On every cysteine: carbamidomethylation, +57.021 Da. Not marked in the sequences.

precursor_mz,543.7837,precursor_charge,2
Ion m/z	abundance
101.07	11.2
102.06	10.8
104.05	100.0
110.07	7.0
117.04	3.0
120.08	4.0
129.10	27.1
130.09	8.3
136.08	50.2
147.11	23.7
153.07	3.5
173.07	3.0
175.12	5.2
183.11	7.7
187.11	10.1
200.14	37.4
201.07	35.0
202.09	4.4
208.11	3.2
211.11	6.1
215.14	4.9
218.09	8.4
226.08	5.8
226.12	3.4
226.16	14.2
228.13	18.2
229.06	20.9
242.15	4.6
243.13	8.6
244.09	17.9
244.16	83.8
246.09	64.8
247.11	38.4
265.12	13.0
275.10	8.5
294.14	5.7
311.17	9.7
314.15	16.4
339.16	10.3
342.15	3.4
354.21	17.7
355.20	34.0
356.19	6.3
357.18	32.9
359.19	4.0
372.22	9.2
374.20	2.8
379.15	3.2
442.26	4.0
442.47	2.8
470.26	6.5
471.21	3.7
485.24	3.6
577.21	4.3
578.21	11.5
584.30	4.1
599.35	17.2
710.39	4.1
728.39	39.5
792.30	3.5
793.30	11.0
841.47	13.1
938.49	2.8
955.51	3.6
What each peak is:
ion	m/z
y1 +K	147.11
y2 +P	244.16
y3 +Q	372.22
y5 +NI	599.35
y6 +E	728.39
y7 +I	841.47
y8 +N	955.51
b2 +MN	246.09
y1-H2O	129.10
y1-NH3	130.09
y2-H2O	226.16
y3-H2O	354.21
y3-NH3	355.20
y6-H2O	710.39
y8-NH3	938.49
b2-NH3	229.06
b3-NH3	342.15
a2	218.09
NI-CO internal	200.14
IE-CO internal	215.14
EN-H2O internal	226.08
QP internal	226.12
NI internal	228.13
IQ internal	242.15
IE internal	243.13
EN internal	244.09
NIE-H2O internal	339.16
NIQ internal	356.19
NIE internal	357.18
IENI internal	470.26
NIEN internal	471.21
ENIQ internal	485.24
Imm-Q	101.07
Imm-E	102.06
Imm-M	104.05
Match: MNIENIQPK (firm)
Mods: none
Theoretical neutral mass: 1085.5539 Da
Bond coverage: 7 of 8
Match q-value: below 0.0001
Neutral mass: 1085.553 Da
Order taken from the database: N5-I6

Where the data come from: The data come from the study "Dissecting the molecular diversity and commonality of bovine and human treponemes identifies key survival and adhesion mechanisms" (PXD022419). Sample details: material: cell pellet. Proteins were cut into peptides with trypsin. Measured on Q Exactive.